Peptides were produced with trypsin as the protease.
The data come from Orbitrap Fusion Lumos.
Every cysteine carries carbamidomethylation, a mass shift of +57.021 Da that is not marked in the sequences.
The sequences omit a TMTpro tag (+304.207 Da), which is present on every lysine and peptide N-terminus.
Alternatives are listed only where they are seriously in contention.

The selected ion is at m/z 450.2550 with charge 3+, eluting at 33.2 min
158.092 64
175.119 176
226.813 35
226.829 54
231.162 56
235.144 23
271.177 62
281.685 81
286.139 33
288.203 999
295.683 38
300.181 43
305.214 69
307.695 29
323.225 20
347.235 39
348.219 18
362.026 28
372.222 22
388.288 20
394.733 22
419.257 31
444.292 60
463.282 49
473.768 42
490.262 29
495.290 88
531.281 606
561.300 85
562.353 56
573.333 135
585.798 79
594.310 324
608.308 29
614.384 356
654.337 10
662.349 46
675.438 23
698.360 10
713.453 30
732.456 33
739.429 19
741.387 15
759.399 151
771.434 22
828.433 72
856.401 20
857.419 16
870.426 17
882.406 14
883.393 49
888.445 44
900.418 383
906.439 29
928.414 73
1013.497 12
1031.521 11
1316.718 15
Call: RQ[Deamidated]PTASDLR
Confidence in the match: secure, 99%
Modifications: deamidation on Q2 | Molecular formula: C50[13C]7H98N16[15N]2O19 | Calculated mass: 1347.7431 Da | Precursor error: +0.0 ppm | Backbone bonds with an ion: 8 of 8 | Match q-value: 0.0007 | Observed mass: 1347.743 Da | Order taken from the database: none
Peak assignments: 175.12 y1+, 288.20 y2+, 490.26 y4+, 561.30 y5+, 662.35 y6+, 759.40 y7+, 888.45 y8+, 231.16 b1++, 295.68 b2++, 394.73 b4++, 473.77 b6++, 531.28 b7++, 158.09 y1-NH3+, 271.18 y2-NH3+, 741.39 y7-H2O+, 870.43 y8-H2O+, 573.33 b2-NH3+, 771.43 b4-NH3+, 305.21 whole tag